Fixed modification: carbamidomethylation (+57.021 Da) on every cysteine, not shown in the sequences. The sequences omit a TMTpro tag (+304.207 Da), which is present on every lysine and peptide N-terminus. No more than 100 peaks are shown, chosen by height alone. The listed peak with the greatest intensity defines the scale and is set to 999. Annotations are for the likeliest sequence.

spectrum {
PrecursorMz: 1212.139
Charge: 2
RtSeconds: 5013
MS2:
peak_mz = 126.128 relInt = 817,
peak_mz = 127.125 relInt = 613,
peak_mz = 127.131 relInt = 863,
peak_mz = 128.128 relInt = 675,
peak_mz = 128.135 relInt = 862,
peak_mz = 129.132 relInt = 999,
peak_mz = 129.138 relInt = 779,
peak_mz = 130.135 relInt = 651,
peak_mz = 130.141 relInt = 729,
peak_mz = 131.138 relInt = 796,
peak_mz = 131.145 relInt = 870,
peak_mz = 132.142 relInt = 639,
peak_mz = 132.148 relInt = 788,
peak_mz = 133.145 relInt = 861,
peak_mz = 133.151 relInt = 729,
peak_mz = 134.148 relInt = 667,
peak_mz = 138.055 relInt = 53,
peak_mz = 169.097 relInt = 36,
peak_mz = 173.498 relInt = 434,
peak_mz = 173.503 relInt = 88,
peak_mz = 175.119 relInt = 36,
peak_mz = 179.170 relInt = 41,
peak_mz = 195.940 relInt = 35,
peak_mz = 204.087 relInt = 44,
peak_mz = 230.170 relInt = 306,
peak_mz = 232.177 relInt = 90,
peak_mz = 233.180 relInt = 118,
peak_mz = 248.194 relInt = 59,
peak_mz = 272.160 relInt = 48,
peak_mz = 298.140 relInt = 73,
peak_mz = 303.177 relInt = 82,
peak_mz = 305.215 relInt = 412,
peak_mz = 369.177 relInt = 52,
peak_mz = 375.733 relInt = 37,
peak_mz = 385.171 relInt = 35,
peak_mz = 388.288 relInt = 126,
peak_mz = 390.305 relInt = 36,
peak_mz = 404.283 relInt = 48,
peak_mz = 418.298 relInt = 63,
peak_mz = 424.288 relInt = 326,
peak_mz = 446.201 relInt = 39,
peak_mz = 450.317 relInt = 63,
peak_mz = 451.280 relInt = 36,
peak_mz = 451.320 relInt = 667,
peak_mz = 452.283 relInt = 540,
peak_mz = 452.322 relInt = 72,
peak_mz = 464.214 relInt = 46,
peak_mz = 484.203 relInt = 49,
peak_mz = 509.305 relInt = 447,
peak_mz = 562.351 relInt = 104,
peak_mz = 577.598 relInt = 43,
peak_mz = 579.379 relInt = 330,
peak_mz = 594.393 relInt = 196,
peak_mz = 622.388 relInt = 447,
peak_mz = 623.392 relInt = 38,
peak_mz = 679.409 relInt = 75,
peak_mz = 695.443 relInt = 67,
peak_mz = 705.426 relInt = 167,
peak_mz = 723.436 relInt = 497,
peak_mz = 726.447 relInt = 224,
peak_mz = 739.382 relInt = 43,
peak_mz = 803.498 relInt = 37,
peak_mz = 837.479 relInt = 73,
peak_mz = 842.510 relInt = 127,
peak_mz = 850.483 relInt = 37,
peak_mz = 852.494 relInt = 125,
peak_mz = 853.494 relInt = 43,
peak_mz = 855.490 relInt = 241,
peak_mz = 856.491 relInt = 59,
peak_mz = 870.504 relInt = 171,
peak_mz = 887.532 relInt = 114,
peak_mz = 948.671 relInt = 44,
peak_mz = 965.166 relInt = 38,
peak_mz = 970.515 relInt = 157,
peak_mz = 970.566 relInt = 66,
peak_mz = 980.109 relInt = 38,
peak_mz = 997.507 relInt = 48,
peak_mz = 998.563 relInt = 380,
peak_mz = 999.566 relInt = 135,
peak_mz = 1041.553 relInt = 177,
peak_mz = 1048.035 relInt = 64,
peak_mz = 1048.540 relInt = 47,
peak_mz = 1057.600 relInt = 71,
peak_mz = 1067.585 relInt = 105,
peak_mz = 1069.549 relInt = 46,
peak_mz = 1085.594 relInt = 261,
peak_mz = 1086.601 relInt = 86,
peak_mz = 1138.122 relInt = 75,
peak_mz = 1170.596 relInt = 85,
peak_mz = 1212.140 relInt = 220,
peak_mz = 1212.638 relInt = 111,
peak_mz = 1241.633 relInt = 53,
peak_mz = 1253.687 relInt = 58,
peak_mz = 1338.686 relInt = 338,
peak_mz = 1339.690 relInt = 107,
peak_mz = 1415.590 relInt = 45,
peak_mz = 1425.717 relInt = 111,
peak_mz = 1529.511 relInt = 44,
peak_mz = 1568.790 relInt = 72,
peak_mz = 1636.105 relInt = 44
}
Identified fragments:
129.132	reporter
131.145	reporter
127.131	reporter
128.135	reporter
133.145	reporter
126.128	reporter
131.138	reporter
132.148	reporter
129.138	reporter
130.141	reporter
133.151	reporter
128.128	reporter
134.148	reporter
451.320	y1
130.135	reporter
132.142	reporter
127.125	reporter
452.283	b1
723.436	b4
509.305	b2
622.388	b3
305.215	tag ion
998.563	b6
1338.686	y9
579.379	y2
424.288	a1
1085.594	b7
855.490	y4
726.447	y3
1212.140	p^2
594.393	a3
1041.553	y6
870.504	b5
705.426	b4-H2O
970.515	y5
999.566	b6+i
842.510	a5
852.494	b5-H2O
1425.717	y10
1212.638	p^2+i
1339.690	y9+i
1067.585	b7-H2O
562.351	y2-NH3
1086.601	b7+i
1170.596	y7
837.479	y4-H2O
298.140	internal PAE
452.322	y1+i
1568.790	b12
1057.600	a7
695.443	a4
970.566	a6
856.491	y4+i
1253.687	b9
1241.633	y8
369.177	internal PAEA
484.203	internal PAEAD
272.160	internal GLT
464.214	internal TFQS
853.494	b5-H2O+i
623.392	b3+i
169.097	internal PA
385.171	internal SPAE
Interpretation: FGLTFQSPAEADEFQK (99%)
Elemental formula: C99[13C]14H169N21[15N]4O33; Calculated monoisotopic mass: 2422.2666 Da; Bond coverage: 15 of 15; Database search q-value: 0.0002

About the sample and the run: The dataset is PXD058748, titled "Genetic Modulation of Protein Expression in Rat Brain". The biological material was derived from Rattus norvegicus. Conditions of this sample: material: whole brain. Enzymatic digestion was performed using trypsin. Instrument used: Orbitrap Fusion. Fragmentation used: HCD.